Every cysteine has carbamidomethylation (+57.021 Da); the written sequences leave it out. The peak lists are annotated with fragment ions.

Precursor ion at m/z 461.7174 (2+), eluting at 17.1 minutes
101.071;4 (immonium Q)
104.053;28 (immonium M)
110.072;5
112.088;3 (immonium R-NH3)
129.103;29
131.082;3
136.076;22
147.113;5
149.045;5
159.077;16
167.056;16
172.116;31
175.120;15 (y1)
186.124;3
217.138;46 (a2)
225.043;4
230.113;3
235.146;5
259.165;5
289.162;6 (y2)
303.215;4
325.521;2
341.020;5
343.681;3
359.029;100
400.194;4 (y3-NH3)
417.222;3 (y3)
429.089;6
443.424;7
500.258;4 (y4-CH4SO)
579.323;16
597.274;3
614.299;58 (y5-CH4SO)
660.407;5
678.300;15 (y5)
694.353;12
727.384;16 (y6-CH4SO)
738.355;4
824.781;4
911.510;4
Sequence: MLNM[Oxidation]QNR
Confidence in the match: 95%
PTMs: oxidation on M4
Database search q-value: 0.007
Precursor neutral mass: 921.420 Da
Residues the ladder does not order: M1-L2, N3-M4

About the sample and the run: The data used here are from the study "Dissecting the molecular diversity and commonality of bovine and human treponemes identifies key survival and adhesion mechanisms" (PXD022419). Conditions of this sample: material: cell pellet. The peptides result from digestion with trypsin. Run on Q Exactive.